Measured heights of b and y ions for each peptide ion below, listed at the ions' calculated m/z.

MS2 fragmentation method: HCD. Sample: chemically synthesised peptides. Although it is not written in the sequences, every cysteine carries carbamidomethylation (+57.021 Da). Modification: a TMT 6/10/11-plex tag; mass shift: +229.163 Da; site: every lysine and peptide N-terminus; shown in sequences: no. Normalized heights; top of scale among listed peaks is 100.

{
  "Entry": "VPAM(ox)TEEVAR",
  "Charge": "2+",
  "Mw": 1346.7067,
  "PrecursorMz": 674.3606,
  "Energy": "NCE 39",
  "mz_values": [175.1190, 246.1561, 329.2386, 345.2245, 426.2914, 474.2671, 497.3285, 510.2449, 603.3097, 644.3639, 704.3574, 1003.4968, 1019.4826],
  "intensity_values": [25, 4, 100, 13, 1, 10, 4, 1, 11, 2, 5, 2, 7],
  "ann": ["y1", "y2", "b1", "y3", "b2", "y4", "b3", "y9^2+", "y5", "b4", "y6", "b7", "y9"]
}

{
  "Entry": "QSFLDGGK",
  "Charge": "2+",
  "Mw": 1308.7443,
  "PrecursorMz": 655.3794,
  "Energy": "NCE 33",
  "mz_values": [358.2288, 376.2757, 433.2972, 445.2608, 490.3187, 592.3292, 605.3456, 705.4133, 718.4297, 820.4402, 865.4981, 877.4617, 934.4832, 952.5301],
  "intensity_values": [40, 7, 6, 20, 100, 21, 31, 14, 18, 61, 13, 2, 5, 30],
  "ann": ["b1", "y1", "y2", "b2", "y3", "b3", "y4", "b4", "y5", "b5", "y6", "b6", "b7", "y7"]
}

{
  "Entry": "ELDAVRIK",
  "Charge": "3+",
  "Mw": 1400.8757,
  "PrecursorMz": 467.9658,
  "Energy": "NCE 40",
  "mz_values": [323.2341, 359.2128, 372.7683, 376.2757, 408.2869, 457.2689, 465.8003, 472.2969, 489.3598, 513.8109, 522.3423, 587.3238, 645.4609, 658.3609, 757.4293, 930.5934, 1043.6775],
  "intensity_values": [4, 32, 3, 61, 81, 14, 4, 18, 43, 2, 15, 100, 1, 39, 11, 1, 1],
  "ann": ["y3^2+", "b1", "y4^2+", "y1", "y5^2+", "b6^2+", "y6^2+", "b2", "y2", "b7^2+", "y7^2+", "b3", "y3", "b4", "b5", "y6", "y7"]
}

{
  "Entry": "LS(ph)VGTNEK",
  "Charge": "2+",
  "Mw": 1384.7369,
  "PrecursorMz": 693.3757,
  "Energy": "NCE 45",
  "mz_values": [343.2543, 376.2757, 505.3183, 619.3613, 720.4089, 777.4304, 876.4988],
  "intensity_values": [90, 100, 29, 25, 15, 34, 13],
  "ann": ["b1", "y1", "y2", "y3", "y4", "y5", "y6"]
}

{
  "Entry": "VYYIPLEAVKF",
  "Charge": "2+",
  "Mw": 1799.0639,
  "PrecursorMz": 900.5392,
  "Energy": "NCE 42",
  "mz_values": [329.2386, 492.3019, 523.3442, 622.4125, 655.3653, 693.4497, 768.4493, 822.4922, 935.5764, 978.5862, 1032.6292, 1107.6288, 1145.7131, 1178.6659, 1277.7343],
  "intensity_values": [83, 100, 35, 13, 90, 17, 28, 8, 3, 2, 25, 2, 3, 2, 1],
  "ann": ["b1", "b2", "y2", "y3", "b3", "y4", "b4", "y5", "y6", "b6", "y7", "b7", "y8", "b8", "b9"]
}

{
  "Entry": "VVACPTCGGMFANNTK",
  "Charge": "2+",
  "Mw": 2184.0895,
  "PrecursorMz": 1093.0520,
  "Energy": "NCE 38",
  "mz_values": [329.2386, 376.2757, 428.3070, 477.3234, 499.3441, 591.3663, 659.3748, 705.4092, 776.4464, 857.4752, 923.5148, 1017.5059, 1054.5553, 1074.5273, 1111.5768, 1131.5488, 1168.5983, 1262.5894, 1328.6289, 1526.7292],
  "intensity_values": [100, 43, 86, 23, 67, 21, 45, 21, 22, 9, 13, 4, 5, 4, 5, 9, 13, 6, 7, 13],
  "ann": ["b1", "y1", "b2", "y2", "b3", "y3", "b4", "y4", "y5", "b6", "y6", "b7", "y7", "b8", "y8", "b9", "y9", "b10", "y10", "y12"]
}

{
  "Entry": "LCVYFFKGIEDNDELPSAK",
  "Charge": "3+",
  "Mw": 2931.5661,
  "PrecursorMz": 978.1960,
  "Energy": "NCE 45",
  "mz_values": [343.2543, 376.2757, 447.3128, 503.2849, 534.3448, 602.3533, 631.3976, 708.9093, 737.4200, 744.4817, 765.4167, 793.9621, 858.4834, 873.5243, 912.4851, 915.9969, 973.0183, 988.5513, 1030.5317, 1059.5535, 1095.0531, 1102.5941, 1215.6515, 1243.6376, 1295.6669],
  "intensity_values": [59, 47, 28, 100, 25, 56, 98, 8, 28, 12, 63, 2, 2, 7, 36, 5, 2, 2, 8, 15, 1, 5, 2, 1, 3],
  "ann": ["b1", "y1", "y2", "b2", "y3", "b3", "y4", "b7^2+", "b8^2+", "y5", "b4", "b9^2+", "b10^2+", "y6", "b5", "b11^2+", "b12^2+", "y7", "b13^2+", "b6", "b14^2+", "y8", "y17^2+", "b17^2+", "y18^2+"]
}

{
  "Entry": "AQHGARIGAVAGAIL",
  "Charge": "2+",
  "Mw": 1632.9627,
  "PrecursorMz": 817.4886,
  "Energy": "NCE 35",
  "mz_values": [132.1019, 245.1860, 301.2073, 429.2659, 510.7986, 546.3172, 566.3248, 595.8514, 623.3463, 631.3700, 659.8807, 694.3834, 695.3993, 751.9413, 1068.6523, 1205.7113, 1318.7542, 1333.7699, 1389.7913],
  "intensity_values": [4, 9, 39, 29, 5, 17, 13, 26, 6, 24, 83, 6, 100, 42, 13, 16, 8, 11, 8],
  "ann": ["y1", "y2", "b1", "b2", "b8^2+", "b9^2+", "b3", "b10^2+", "b4", "b11^2+", "b12^2+", "b5", "b13^2+", "b14^2+", "y12", "y13", "b12", "y14", "b13"]
}

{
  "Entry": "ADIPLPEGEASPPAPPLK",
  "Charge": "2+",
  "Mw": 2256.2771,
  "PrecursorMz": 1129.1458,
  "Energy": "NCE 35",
  "mz_values": [301.2073, 376.2757, 416.2343, 489.3598, 529.3184, 586.4125, 626.3711, 683.4653, 739.4551, 754.5024, 851.5552, 948.6080, 965.5505, 1022.5720, 1035.6400, 1106.6771, 1151.6146, 1222.6517, 1309.6837, 1518.8365, 1574.8263, 1728.9734],
  "intensity_values": [5, 13, 79, 3, 37, 14, 17, 100, 34, 7, 9, 50, 5, 2, 6, 3, 6, 7, 12, 7, 4, 4],
  "ann": ["b1", "y1", "b2", "y2", "b3", "y3", "b4", "y4", "b5", "y5", "y6", "y7", "b7", "b8", "y8", "y9", "b9", "b10", "b11", "y13", "b14", "y15"]
}

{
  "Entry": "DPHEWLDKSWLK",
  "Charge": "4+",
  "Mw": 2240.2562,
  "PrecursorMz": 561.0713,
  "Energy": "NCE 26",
  "mz_values": [290.1581, 345.1971, 354.6794, 376.2757, 447.7190, 489.3598, 493.9380, 504.2610, 522.9487, 554.9922, 579.3088, 584.9752, 600.6785, 617.8817, 622.6699, 633.0294, 674.4236, 675.4391, 708.3514, 762.4711, 767.4633, 831.9846],
  "intensity_values": [5, 86, 10, 4, 5, 6, 3, 3, 3, 1, 5, 2, 3, 9, 1, 100, 8, 4, 1, 2, 10, 8],
  "ann": ["b3^2+", "b1", "b4^2+", "y1", "b5^2+", "y2", "b8^3+", "b6^2+", "b9^3+", "y9^3+", "b3", "b10^3+", "y10^3+", "y6^2+", "b11^3+", "y11^3+", "y7^2+", "y3", "b4", "y4", "y8^2+", "y9^2+"]
}

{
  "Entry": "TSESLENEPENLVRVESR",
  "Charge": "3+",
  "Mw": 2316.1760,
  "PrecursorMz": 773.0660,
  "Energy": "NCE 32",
  "mz_values": [175.1190, 262.1510, 323.6852, 331.2179, 373.2194, 391.1936, 418.2499, 429.7614, 486.7829, 490.2620, 547.2925, 599.8306, 634.3245, 664.3519, 721.3734, 745.4315, 747.4086, 785.8947, 842.4366, 876.4512, 885.9527, 914.4680, 950.4739, 964.0021, 990.4941, 993.9900, 1028.5234, 1072.0394, 1119.5367, 1198.6538, 1345.6321],
  "intensity_values": [16, 100, 2, 10, 1, 4, 3, 2, 34, 7, 10, 89, 11, 4, 22, 1, 14, 2, 2, 16, 8, 3, 3, 2, 7, 7, 40, 7, 19, 1, 2],
  "ann": ["y1", "y2", "y5^2+", "b1", "y6^2+", "y3", "b2", "y7^2+", "y8^2+", "y4", "b3", "y10^2+", "b4", "y11^2+", "y12^2+", "y6", "b5", "y13^2+", "y14^2+", "b6", "y15^2+", "b14^2+", "y16^2+", "b15^2+", "b7", "y17^2+", "b16^2+", "b17^2+", "b8", "y10", "b10"]
}